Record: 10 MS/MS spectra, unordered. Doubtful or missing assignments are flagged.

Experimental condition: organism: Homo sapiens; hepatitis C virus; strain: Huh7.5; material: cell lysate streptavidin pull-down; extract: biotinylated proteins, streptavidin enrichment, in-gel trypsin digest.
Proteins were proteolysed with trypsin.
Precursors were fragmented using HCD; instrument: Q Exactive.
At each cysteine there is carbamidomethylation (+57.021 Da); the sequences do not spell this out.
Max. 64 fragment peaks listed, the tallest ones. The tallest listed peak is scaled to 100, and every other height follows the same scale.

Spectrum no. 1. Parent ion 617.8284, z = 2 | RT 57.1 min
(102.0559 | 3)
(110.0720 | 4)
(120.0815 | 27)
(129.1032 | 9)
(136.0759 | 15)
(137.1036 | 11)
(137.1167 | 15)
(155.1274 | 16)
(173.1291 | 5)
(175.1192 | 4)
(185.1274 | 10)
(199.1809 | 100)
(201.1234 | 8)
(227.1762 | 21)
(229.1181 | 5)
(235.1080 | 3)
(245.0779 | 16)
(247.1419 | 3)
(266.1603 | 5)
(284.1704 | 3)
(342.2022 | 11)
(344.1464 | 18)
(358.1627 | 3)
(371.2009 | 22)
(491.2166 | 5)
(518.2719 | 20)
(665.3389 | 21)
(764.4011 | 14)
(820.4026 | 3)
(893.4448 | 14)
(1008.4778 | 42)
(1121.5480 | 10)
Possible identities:
1. LLDEVFFSEK(+8) (99%)
Matched intensity: 87%; Bond coverage: 9 of 9; From protein: Proteasome subunit alpha type-4 (PSMA4, P25789)
Assignments: 155.13: y1+, 284.17: y2+, 371.20: y3+, 518.27: y4+, 665.34: y5+, 764.40: y6+, 893.44: y7+, 1008.48: y8+, 1121.55: y9+, 227.18: b2+, 342.20: b3+, 137.12: y1-H2O+, 266.16: y2-H2O+, 199.18: a2+, 201.12: internal LD-CO, 229.12: internal LD, 235.11: internal FS, 245.08: internal DE, 247.14: internal VF, 344.15: internal DEV, 358.16: internal LDE, 491.22: internal DEVF, 102.06: imm E, 120.08: imm F

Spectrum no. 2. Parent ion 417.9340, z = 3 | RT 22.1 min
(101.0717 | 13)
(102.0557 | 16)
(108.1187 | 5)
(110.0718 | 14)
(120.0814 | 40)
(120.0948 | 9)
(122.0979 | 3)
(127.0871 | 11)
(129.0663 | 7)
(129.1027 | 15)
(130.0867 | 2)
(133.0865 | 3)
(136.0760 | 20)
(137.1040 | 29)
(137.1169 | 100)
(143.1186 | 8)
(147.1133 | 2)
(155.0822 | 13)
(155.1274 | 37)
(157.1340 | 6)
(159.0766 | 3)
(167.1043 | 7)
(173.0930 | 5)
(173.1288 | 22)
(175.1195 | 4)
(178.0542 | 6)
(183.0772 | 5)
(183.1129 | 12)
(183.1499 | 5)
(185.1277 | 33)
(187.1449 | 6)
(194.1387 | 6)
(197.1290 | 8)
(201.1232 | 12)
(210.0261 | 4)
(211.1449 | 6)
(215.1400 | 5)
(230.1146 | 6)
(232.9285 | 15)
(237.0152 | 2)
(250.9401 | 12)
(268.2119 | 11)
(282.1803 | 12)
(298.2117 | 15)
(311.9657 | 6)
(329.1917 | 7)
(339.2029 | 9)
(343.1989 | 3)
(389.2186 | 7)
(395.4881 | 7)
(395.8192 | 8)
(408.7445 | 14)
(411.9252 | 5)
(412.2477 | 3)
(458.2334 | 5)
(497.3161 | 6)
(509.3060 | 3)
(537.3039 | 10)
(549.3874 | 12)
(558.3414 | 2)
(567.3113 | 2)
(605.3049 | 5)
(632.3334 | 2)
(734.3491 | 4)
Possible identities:
1. K(+8)SSAQGK(+8)PLALK(+8) (30%)
Assignments: 155.13: y1+, 268.21: y2+, 549.39: y5+, 558.34: y11++, 137.12: y1-H2O+, 343.20: b7-H2O++, 411.93: precursor-H2O+++, 101.07: imm Q

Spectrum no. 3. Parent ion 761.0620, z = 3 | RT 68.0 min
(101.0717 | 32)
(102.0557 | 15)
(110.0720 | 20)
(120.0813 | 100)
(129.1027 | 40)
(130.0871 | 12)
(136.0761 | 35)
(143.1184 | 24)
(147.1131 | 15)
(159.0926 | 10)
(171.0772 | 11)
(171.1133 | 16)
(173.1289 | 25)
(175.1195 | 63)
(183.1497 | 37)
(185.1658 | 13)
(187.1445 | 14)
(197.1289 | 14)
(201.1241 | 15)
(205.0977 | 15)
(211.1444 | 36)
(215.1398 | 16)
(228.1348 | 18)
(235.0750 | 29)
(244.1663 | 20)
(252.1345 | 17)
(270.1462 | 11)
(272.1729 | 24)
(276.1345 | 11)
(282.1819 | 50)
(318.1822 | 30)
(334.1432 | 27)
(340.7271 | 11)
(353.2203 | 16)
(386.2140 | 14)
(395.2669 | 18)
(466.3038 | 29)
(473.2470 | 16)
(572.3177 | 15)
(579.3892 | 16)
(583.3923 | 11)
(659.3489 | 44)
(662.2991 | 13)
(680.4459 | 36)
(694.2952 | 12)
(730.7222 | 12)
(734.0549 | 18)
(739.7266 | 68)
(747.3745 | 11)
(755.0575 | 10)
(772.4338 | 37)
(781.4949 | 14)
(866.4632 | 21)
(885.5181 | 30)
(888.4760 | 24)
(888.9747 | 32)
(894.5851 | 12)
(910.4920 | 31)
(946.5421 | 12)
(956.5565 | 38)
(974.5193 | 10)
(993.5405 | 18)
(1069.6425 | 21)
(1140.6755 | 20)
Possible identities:
1. M(ox)SVQPTVSLGGFEITPPVVLR and a potassium ion in place of a proton (+37.956 Da), position not fixed by the fragments (40%)
Assignments: 175.12: y1+, 583.39: y5+, 680.45: y6+, 340.73: y6++, 781.49: y7+, 894.59: y8+, 910.49: y17++, 974.52: y18++, 235.08: b2+, 334.14: b3+, 171.08: b2-CH4SO+, 270.15: b3-CH4SO+, 739.73: precursor-CH4SO+++, 755.06: precursor-H2O+++, 228.13: internal LGG, 101.07: imm Q, 120.08: imm F

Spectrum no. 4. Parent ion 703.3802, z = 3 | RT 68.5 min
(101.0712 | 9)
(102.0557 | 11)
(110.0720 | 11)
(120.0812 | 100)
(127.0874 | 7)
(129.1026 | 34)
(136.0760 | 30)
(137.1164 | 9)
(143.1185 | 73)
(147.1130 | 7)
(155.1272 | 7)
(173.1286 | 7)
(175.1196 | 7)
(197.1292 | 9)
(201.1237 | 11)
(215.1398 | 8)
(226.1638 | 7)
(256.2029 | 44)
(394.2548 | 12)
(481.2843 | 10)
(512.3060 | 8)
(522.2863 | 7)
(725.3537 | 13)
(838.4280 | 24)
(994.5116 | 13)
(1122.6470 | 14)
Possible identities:
1. LAGGNDVGIFVAGVLEDSPAAK(+8) (90%)
Matched intensity: 42%; Bond coverage: 7 of 21; From protein: Tight junction protein 1 (TJP1, Q07157)
Assignments: 155.13: y1+, 226.16: y2+, 394.25: y4+, 481.28: y5+, 725.35: y7+, 838.43: y8+, 994.51: y10+, 137.12: y1-H2O+, 102.06: imm E, 120.08: imm F

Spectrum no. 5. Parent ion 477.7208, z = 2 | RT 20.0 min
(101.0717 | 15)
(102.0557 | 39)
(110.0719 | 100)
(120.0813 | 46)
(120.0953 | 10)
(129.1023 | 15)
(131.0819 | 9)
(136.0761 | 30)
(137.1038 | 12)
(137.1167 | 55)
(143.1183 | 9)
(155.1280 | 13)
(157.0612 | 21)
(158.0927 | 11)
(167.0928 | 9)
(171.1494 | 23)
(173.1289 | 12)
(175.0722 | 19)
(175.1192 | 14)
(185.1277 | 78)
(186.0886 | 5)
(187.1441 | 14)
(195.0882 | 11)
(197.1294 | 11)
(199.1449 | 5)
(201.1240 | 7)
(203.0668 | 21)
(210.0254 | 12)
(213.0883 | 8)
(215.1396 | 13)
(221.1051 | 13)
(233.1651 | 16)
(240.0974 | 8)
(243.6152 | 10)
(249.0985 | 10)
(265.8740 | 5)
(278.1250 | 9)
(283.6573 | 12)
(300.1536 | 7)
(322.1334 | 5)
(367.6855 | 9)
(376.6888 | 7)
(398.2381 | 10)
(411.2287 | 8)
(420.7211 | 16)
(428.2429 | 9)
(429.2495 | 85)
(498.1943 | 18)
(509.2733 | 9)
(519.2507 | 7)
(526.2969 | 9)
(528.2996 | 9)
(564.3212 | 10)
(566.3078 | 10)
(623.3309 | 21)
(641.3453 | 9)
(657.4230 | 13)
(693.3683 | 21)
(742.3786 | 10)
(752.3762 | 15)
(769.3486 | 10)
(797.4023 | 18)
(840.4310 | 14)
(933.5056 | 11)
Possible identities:
1. SDEGHPFR(+10) (99%)
Matched intensity: 42%; Bond coverage: 5 of 7; From protein: Reticulon-4 (RTN4, Q9NQC3)
Assignments: 185.13: y1+, 429.25: y3+, 566.31: y4+, 283.66: y4++, 623.33: y5+, 752.38: y6+, 376.69: y6++, 203.07: b2+, 367.69: y6-H2O++, 175.07: a2+, 102.06: imm E, 110.07: imm H, 120.08: imm F

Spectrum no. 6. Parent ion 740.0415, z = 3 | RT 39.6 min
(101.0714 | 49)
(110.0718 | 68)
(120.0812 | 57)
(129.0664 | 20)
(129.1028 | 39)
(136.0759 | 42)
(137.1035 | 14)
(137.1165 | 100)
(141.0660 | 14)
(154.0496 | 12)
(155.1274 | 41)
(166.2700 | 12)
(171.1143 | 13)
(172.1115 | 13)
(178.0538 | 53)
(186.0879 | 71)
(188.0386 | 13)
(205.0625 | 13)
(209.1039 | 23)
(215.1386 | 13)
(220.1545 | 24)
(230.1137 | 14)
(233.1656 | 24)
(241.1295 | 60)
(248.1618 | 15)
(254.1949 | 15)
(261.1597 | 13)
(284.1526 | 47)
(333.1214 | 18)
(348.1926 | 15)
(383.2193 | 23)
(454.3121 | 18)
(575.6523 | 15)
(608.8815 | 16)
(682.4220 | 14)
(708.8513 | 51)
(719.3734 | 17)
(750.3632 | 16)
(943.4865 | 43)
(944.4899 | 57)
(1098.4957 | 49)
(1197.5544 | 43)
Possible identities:
1. GAGM(ox)PGQHGQITQQELDTVVK(+8) (90%)
Matched intensity: 35%; Bond coverage: 7 of 20; From protein: Protein ERGIC-53 (LMAN1, P49257)
Assignments: 155.13: y1+, 254.19: y2+, 454.31: y4+, 682.42: y6+, 943.49: y17++, 129.07: b2+, 186.09: b3+, 333.12: b4+, 137.12: y1-H2O+, 101.07: a2+, 110.07: imm H

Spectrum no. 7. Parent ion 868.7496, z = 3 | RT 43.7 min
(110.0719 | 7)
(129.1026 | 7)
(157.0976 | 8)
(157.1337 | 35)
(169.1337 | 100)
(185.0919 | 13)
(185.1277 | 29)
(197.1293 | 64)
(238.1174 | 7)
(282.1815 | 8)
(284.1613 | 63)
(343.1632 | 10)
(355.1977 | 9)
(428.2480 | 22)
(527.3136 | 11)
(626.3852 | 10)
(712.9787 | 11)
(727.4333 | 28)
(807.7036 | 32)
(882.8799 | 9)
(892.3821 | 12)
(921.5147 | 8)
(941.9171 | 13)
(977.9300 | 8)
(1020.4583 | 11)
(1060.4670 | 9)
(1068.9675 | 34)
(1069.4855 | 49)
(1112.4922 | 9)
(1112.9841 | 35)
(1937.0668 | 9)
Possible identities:
1. AIPVSPSAVEEDEDEDGHTVVATAR(+10) (90%)
Matched intensity: 46%; Bond coverage: 10 of 24; From protein: Tight junction protein 1 (TJP1, Q07157)
Assignments: 428.25: y4+, 527.31: y5+, 626.39: y6+, 727.43: y7+, 921.51: y9+, 1020.46: y19++, 1068.97: y20++, 1112.49: y21++, 185.13: b2+, 282.18: b3+, 882.88: y16-H2O++, 1060.47: y20-NH3++, 157.13: a2+, 284.16: internal PVS, 343.16: internal SPSA, 355.20: internal PSAV, 110.07: imm H

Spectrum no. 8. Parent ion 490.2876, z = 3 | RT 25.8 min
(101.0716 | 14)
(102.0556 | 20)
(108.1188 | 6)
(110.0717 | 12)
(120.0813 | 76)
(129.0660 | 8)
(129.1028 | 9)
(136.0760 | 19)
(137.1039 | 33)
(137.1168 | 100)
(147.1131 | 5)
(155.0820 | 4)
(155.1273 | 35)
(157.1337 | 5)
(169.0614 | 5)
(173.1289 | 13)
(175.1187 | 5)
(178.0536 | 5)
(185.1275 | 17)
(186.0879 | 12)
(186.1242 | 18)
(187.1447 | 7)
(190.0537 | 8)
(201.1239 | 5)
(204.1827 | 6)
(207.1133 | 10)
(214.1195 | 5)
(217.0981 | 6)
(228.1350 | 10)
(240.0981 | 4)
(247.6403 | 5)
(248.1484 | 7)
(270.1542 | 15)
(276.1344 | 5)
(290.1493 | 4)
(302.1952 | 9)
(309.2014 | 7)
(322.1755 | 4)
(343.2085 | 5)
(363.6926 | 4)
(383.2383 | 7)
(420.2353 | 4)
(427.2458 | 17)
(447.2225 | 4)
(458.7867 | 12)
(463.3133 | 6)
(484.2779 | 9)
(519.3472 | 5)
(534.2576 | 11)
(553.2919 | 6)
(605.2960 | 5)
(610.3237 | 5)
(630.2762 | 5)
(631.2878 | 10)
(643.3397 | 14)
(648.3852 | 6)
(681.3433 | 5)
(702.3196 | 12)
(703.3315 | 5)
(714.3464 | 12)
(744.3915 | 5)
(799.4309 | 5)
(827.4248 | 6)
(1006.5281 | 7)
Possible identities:
1. K(+8)LNVTEQEK(+8)IDK(+8) (90%)
Matched intensity: 31%; Bond coverage: 7 of 11; From protein: Alpha-enolase (ENO1, P06733)
Assignments: 155.13: y1+, 270.15: y2+, 383.24: y3+, 519.35: y4+, 648.39: y5+, 1006.53: y8+, 610.32: y10++, 463.31: b4+, 137.12: y1-H2O+, 484.28: precursor-H2O+++, 101.07: imm Q, 102.06: imm E

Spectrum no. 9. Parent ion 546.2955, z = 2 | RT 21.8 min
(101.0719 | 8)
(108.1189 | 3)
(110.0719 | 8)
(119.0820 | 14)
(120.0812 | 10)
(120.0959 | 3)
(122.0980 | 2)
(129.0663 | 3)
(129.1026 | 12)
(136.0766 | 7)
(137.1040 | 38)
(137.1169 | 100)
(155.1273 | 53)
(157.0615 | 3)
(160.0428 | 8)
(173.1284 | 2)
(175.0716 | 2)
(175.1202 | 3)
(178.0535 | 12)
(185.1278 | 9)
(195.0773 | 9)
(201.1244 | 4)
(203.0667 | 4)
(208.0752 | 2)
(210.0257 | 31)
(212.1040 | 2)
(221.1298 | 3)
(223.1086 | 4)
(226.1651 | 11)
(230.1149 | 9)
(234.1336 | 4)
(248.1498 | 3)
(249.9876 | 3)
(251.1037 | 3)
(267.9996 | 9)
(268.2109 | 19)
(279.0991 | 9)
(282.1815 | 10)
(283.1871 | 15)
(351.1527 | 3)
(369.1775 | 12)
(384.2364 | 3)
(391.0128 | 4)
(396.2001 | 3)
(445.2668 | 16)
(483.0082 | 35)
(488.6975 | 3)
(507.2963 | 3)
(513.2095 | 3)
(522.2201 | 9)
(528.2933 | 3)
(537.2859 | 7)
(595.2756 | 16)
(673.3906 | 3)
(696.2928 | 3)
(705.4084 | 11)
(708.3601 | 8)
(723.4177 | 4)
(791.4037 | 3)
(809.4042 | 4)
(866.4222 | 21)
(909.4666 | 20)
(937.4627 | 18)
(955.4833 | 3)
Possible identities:
1. SDR(+10)PELTGAK(+8) (99%)
Matched intensity: 51%; Bond coverage: 7 of 9; From protein: Electron transfer flavoprotein subunit alpha, mitochondrial (ETFA, P13804)
Assignments: 155.13: y1+, 226.17: y2+, 283.19: y3+, 384.24: y4+, 723.42: y7+, 445.27: y8++, 203.07: b2+, 369.18: b3+, 595.28: b5+, 708.36: b6+, 809.40: b7+, 866.42: b8+, 937.46: b9+, 137.12: y1-H2O+, 705.41: y7-H2O+, 791.40: b7-H2O+, 396.20: b7-H2O++, 175.07: a2+, 909.47: a9+, 537.29: precursor-H2O++, 212.10: internal TGA-H2O, 230.11: internal TGA

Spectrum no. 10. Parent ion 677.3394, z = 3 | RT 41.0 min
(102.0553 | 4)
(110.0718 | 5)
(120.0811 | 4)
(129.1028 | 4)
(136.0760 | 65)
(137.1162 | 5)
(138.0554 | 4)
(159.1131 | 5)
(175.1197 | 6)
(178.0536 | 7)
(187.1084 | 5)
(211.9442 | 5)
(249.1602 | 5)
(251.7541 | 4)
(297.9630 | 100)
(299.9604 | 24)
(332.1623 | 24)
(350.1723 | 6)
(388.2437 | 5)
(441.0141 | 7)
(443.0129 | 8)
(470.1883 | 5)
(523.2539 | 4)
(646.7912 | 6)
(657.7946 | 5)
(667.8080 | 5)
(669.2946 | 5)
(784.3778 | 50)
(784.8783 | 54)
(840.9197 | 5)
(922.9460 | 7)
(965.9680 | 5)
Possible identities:
1. VSYIPDEQIAQGPEN(deam)GRR (85%)
Matched intensity: 53%; Bond coverage: 6 of 17; From protein: Insulin-like growth factor 2 mRNA-binding protein 1 (IGF2BP1, Q9NZI8)
Assignments: 175.12: y1+, 388.24: y3+, 784.38: y14++, 840.92: y15++, 965.97: y17++, 187.11: b2+, 350.17: b3+, 332.16: b3-H2O+, 159.11: a2+, 470.19: internal PDEQ, 102.06: imm E, 136.08: imm Y, 784.88: y14++ iso1